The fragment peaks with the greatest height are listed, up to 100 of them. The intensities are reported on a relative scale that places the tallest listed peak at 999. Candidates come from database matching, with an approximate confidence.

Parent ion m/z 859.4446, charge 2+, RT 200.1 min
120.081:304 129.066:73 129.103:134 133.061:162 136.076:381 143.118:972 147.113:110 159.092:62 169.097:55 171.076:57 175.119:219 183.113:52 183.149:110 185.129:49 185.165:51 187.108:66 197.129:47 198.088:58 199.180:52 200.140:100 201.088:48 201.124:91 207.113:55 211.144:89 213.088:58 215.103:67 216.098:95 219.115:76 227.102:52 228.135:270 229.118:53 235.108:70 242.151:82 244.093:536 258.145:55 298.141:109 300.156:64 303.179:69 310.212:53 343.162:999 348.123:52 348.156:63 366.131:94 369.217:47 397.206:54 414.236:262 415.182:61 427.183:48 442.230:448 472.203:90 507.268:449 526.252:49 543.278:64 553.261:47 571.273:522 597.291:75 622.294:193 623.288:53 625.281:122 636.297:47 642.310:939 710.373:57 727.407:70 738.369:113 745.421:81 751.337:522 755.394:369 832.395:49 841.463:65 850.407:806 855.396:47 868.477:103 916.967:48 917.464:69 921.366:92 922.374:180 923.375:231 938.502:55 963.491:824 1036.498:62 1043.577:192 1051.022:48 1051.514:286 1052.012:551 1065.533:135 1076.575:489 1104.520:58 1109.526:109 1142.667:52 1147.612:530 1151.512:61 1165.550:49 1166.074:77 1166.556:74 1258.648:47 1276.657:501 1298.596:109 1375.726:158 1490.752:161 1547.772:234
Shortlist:
  [Carbamidomethyl]-IGDVEALLVEDGFQR	fairly high, 85%
  other	very low, 15%
Theoretical neutral mass: 1716.8683 Da; Intensity explained: 63%; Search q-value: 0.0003
Fragment annotation: 343.16 b3, 143.12 a1, 642.31 b6, 963.49 y8, 850.41 y7, 1147.61 y10, 571.27 b5, 751.34 y6, 1276.66 y11, 1076.58 y9, 507.27 y4, 442.23 b4, 755.39 b7, 120.08 imm(F), 228.14 b2, 414.24 a4, 1547.77 y14, 175.12 y1, 622.29 y5, 1490.75 y13, 1375.73 y12, 868.48 b8, 200.14 a2, 201.12 internal VE-CO, 303.18 y2, 215.10 internal DV, 187.11 internal DV-CO, 543.28 a5, 300.16 internal VEA, 415.18 internal DVEA, 229.12 internal VE, 185.13 internal AL, 832.40 y7-H2O, 201.09 internal EA, 553.26 b5-H2O, 1258.65 y11-H2O

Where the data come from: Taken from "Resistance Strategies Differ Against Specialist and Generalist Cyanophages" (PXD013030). The sample: organism: Synechococcus; treatment: cyanophage infection. The protease used was trypsin. MS/MS on Q Exactive, fragmentation by HCD.